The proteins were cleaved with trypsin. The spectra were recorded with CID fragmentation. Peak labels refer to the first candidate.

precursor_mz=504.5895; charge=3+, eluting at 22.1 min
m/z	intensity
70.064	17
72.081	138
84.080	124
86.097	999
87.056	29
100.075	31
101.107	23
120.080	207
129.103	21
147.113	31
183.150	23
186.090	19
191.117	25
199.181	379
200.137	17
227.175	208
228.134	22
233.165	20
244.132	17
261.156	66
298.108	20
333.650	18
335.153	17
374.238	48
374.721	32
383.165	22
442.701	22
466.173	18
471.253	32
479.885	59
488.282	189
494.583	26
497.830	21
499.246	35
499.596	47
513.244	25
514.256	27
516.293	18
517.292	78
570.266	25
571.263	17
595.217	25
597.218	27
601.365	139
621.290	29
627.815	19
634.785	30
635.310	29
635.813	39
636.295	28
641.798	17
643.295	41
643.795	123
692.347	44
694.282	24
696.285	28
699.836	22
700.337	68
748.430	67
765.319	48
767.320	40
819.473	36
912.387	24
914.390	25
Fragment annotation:
86.097 L/I immonium
199.181 a2
227.175 b2
120.080 F immonium
488.282 y4
601.365 y5
72.081 V immonium
84.080 K-NH3 immonium
748.430 y6
261.156 y2
374.238 y3
643.295 y11²⁺
819.473 y7
374.721 y6²⁺
471.253 y4-NH3
147.113 y1
634.785 y11-NH3²⁺
87.056 N immonium
101.107 K immonium
228.134 int(IN)
699.836 y12²⁺
129.103 y1-H2O
244.132 y2-NH3
Proposed sequence: ILGQEVAFININK, carrying an iron(III) ion in place of three protons (+52.911 Da) at an undetermined site
Estimated confidence: 0.90
Other possibilities: none